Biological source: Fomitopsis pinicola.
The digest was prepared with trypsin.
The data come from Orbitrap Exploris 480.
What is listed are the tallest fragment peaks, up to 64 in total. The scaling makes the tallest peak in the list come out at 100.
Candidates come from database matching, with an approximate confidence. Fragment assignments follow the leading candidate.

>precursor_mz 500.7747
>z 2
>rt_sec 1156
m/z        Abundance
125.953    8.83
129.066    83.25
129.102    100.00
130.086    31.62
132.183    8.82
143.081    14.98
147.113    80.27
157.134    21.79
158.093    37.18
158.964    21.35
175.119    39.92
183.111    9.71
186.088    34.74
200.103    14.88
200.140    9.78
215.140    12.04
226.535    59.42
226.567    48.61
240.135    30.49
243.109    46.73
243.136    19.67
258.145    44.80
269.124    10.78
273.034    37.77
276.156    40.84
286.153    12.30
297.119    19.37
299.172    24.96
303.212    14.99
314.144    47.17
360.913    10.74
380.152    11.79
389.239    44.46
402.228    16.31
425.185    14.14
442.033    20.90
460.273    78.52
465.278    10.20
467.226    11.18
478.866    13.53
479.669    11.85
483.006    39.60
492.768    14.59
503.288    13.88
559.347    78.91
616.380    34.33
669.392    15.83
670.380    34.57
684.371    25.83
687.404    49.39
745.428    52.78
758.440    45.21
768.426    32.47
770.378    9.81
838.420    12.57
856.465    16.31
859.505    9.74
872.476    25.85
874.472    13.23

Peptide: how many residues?
Number of residues: 10.

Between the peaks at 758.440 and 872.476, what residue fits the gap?
Spacing 114.036 -> asparagine (N), residue mass 114.043.

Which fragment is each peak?
- b2, 129.066
- y1-H2O, 129.102
- y1-NH3, 130.086
- y1, 147.113
- internal-AN-CO, 158.093
- internal-AN, 186.088
- internal-AQ, 200.103
- internal-LE-CO, 215.140
- b3, 243.109
- internal-LE, 243.136
- y2-H2O, 258.145
- y2, 276.156
- a4, 286.153
- b4-NH3, 297.119
- internal-AQV, 299.172
- b4, 314.144
- y3, 389.239
- y4, 460.273
- y5, 559.347
- y6-H2O, 669.392
- y6-NH3, 670.380
- y6, 687.404
- y7, 758.440
- y8, 872.476

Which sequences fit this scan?
GANAQVALEK (confidence 99%)